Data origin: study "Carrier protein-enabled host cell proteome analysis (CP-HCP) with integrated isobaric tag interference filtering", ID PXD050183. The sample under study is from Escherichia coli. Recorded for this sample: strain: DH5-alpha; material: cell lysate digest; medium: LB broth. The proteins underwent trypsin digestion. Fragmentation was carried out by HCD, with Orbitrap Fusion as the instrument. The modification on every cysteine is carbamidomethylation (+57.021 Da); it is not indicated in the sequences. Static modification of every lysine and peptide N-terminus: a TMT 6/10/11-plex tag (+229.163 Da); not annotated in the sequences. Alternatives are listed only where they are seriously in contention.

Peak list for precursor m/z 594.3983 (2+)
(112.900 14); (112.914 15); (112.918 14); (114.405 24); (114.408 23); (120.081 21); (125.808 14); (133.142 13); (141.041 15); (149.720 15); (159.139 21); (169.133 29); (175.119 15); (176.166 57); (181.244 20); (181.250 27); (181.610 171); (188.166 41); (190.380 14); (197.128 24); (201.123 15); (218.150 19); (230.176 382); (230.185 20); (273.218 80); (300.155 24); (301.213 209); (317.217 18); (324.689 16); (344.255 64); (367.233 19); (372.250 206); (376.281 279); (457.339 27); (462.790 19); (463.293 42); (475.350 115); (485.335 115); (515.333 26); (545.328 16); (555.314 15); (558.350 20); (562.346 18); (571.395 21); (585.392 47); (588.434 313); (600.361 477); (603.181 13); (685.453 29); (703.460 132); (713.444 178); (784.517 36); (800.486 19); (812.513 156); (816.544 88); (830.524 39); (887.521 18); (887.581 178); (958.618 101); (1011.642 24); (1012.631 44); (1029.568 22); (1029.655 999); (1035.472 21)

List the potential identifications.
AALDLVK
Confidence in the match: 0.99

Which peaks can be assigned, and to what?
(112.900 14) none; (112.914 15) none; (112.918 14) none; (114.405 24) none; (114.408 23) none; (120.081 21) none; (125.808 14) none; (133.142 13) none; (141.041 15) none; (149.720 15) none; (159.139 21) none; (169.133 29) none; (175.119 15) none; (176.166 57) none; (181.244 20) none; (181.250 27) none; (181.610 171) none; (188.166 41) none; (190.380 14) none; (197.128 24) none; (201.123 15) none; (218.150 19) none; (230.176 382) none; (230.185 20) none; (273.218 80) a1; (300.155 24) none; (301.213 209) b1; (317.217 18) none; (324.689 16) none; (344.255 64) a2; (367.233 19) none; (372.250 206) b2; (376.281 279) y1; (457.339 27) a3; (462.790 19) none; (463.293 42) none; (475.350 115) y2; (485.335 115) b3; (515.333 26) none; (545.328 16) none; (555.314 15) none; (558.350 20) none; (562.346 18) none; (571.395 21) y3-NH3; (585.392 47) p-H2O++; (588.434 313) y3; (600.361 477) b4; (603.181 13) none; (685.453 29) y4-H2O; (703.460 132) y4; (713.444 178) b5; (784.517 36) a6; (800.486 19) none; (812.513 156) b6; (816.544 88) y5; (830.524 39) none; (887.521 18) none; (887.581 178) y6; (958.618 101) none; (1011.642 24) none; (1012.631 44) none; (1029.568 22) none; (1029.655 999) none; (1035.472 21) none

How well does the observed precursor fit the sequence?
Expected m/z 594.3918; deviation +10.9 ppm.